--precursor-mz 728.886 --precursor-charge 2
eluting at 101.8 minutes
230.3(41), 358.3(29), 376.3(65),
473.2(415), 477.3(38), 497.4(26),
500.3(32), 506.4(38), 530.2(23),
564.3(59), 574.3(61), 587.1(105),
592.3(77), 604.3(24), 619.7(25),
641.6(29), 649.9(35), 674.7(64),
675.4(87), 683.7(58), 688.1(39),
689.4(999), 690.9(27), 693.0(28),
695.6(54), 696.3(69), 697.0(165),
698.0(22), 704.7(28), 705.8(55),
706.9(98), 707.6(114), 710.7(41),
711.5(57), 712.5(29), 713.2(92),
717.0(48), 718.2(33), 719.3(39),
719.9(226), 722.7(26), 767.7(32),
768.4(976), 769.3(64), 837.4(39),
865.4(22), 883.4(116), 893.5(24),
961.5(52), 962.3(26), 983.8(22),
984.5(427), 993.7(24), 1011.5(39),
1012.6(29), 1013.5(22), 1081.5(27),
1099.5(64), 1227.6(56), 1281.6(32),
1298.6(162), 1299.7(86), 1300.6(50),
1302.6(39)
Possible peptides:
* (tmt)-GADTN(deam)GFSTK(tmt) (confidence 99%)
Intensity explained: 60%
Cleavages seen: 8 of 9
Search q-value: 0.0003
Source protein: UPF0729 protein C18orf32 homolog (B1WC88)
Position in protein: 52-61
Protein's organism: Rattus norvegicus
Neutral mass: 1455.757 Da
Ions assigned:
230.3(41) "?", 358.3(29) "?", 376.3(65) "y1",
473.2(415) "b3", 477.3(38) "y2", 497.4(26) "?",
500.3(32) "?", 506.4(38) "?", 530.2(23) "?",
564.3(59) "y3", 574.3(61) "b4", 587.1(105) "?",
592.3(77) "?", 604.3(24) "?", 619.7(25) "?",
641.6(29) "?", 649.9(35) "?", 674.7(64) "?",
675.4(87) "?", 683.7(58) "?", 688.1(39) "?",
689.4(999) "b5", 690.9(27) "?", 693.0(28) "?",
695.6(54) "?", 696.3(69) "?", 697.0(165) "?",
698.0(22) "?", 704.7(28) "?", 705.8(55) "?",
706.9(98) "?", 707.6(114) "?", 710.7(41) "?",
711.5(57) "y4", 712.5(29) "y4 13C", 713.2(92) "?",
717.0(48) "?", 718.2(33) "?", 719.3(39) "?",
719.9(226) "precursor-H2O++", 722.7(26) "?", 767.7(32) "?",
768.4(976) "y5", 769.3(64) "y5 13C", 837.4(39) "?",
865.4(22) "?", 883.4(116) "y6", 893.5(24) "b7",
961.5(52) "?", 962.3(26) "?", 983.8(22) "?",
984.5(427) "y7", 993.7(24) "?", 1011.5(39) "?",
1012.6(29) "?", 1013.5(22) "?", 1081.5(27) "b9",
1099.5(64) "y8", 1227.6(56) "?", 1281.6(32) "?",
1298.6(162) "?", 1299.7(86) "?", 1300.6(50) "?",
1302.6(39) "?"

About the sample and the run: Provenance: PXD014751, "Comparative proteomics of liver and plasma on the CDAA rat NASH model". Sample organism: Rattus norvegicus. Experimental condition: strain: Han Wistar (RjHan:WI); time: 12 weeks on diet; diet: CDAA and CSAA animals mixed in one TMT plex. Protease for the digest: trypsin. Fragmentation: CID; instrument: Orbitrap Fusion Lumos. The fragment scans are low resolution (about ±0.5 m/z).